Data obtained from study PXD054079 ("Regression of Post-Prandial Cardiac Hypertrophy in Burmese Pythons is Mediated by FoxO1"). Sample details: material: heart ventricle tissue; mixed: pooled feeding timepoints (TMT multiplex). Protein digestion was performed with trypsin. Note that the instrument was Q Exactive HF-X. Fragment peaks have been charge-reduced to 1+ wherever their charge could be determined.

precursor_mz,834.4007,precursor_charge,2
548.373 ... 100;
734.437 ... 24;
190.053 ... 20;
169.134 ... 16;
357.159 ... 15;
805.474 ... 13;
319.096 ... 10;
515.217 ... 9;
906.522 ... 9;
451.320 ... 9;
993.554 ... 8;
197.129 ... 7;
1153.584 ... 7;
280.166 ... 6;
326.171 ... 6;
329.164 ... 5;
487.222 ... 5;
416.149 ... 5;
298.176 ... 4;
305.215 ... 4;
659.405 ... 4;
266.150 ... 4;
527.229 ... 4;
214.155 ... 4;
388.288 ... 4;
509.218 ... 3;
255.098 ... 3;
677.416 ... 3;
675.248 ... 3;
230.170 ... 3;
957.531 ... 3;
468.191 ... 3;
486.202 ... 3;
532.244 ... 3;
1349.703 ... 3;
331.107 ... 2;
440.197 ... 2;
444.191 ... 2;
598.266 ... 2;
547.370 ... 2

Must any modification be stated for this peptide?
Yes, as follows: acetylation on the N-terminus, oxidation on M1, carbamidomethylation on C5 and a TMTpro tag on K12.

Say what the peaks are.
y1 +K[TMTpro] (451.320), y2 +P (548.373), y3 +E (677.416), y4 +G (734.437), y5 +A (805.474), y6 +T (906.522), y7 +S (993.554), y8 +C[Carbamidomethyl] (1153.584), y10 +PV (1349.703), b1 +[Acetyl]-M[Oxidation] (190.053), b2 +E (319.096), b3 +P (416.149), b4 +V (515.217), b5 +C[Carbamidomethyl] (675.248), y3-H2O (659.405), b2-CH4SO (255.098), a4 (487.222), PV-CO internal (169.134), PV internal (197.129), EPV internal (326.171), PVC[Carbamidomethyl] internal (357.159), PVC[Carbamidomethyl]S internal (444.191), EPVC[Carbamidomethyl] internal (486.202), intact tag (305.215)

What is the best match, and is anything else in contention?
[Acetyl]-M[Oxidation]EPVC[Carbamidomethyl]STAGEPK[TMTpro]
Match confidence: 0.99

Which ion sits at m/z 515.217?
The identity of the m/z 515.217 peak is b4: the first 4 residues (MEPV), charge 1+.

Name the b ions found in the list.
b1, b2, b3, b4 and b5.

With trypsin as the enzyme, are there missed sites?
No missed sites.

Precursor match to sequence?
The mass error is +0.1 ppm, as the calculated m/z is 834.4006.